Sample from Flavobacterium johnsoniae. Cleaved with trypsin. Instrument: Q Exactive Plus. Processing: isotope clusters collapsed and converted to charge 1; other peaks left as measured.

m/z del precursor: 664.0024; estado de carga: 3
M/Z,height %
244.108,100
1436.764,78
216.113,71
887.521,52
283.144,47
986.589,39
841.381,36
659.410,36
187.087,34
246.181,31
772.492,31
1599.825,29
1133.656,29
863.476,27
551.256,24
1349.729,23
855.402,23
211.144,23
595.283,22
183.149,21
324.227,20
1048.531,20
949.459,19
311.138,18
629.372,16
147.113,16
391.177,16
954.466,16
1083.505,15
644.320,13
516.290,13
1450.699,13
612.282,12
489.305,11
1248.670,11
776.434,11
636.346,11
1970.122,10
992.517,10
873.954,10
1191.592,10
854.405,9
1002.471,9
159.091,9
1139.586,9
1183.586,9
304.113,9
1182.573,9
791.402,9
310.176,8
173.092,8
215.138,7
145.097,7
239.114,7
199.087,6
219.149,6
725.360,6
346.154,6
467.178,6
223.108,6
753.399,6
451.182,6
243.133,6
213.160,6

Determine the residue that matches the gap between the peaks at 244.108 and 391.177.
The spacing comes out at 147.069. That corresponds to phenylalanine (F), residue mass 147.068.

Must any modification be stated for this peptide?
None to report.

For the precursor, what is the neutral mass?
1988.985 Da, from (m/z − 1.00728) × 3.

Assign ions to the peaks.
ion	m/z
y1	147.113
y2	246.181
y4	489.305
y6	659.410
y7	772.492
y8	887.521
y9	986.589
y10	1133.656
y12	1349.729
y13	1436.764
y14	1599.825
y15 2+	873.954
b2	244.108
b3	391.177
a2	216.113
int(FY-CO)	283.144
int(STD)	304.113
int(FY)	311.138
int(STDF)	451.182
int(YSTD)	467.178
immonium W	159.091

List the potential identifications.
GWFYSTDFVDIGIKDVK 99%

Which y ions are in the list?
y1, y2, y4, y6, y7, y8, y9, y10, y12, y13, y14 and y15.

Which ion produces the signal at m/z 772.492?
Peak at m/z 772.492, assigned y7: the last 7 residues (IGIKDVK), charge 1+.

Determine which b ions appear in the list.
b2 and b3.